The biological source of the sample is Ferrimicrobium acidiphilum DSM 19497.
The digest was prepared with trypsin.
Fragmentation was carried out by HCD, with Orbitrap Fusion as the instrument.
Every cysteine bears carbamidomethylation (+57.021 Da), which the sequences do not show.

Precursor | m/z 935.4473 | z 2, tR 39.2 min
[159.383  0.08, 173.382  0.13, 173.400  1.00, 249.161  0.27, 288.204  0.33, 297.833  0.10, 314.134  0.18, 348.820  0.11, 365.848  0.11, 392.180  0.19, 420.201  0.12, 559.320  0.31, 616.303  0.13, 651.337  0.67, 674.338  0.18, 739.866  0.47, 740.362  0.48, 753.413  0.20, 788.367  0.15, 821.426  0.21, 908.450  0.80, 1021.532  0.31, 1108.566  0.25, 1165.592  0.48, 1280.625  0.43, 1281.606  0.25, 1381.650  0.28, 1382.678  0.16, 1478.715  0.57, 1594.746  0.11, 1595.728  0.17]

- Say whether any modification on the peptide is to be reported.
  The answer is no.

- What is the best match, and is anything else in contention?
  1. LYDPTDGSISFDGVDLR, probability 99%

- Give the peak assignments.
  288.20 (y2), 559.32 (y5), 674.34 (y6), 821.43 (y7), 908.45 (y8), 1021.53 (y9), 1108.57 (y10), 1165.59 (y11), 1280.63 (y12), 1381.65 (y13), 1478.72 (y14), 739.87 (y14^2), 392.18 (b3), 788.37 (y15-H2O^2), 249.16 (a2), 314.13 (int DPT), 740.36 (y14^2 isotope)

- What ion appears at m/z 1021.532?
  At m/z 1021.532: y9, corresponding to the last 9 residues (ISFDGVDLR), charge 1+.

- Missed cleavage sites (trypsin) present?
  No, none.

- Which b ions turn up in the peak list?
  b3.

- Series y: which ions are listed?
  y2, y5, y6, y7, y8, y9, y10, y11, y12, y13 and y14.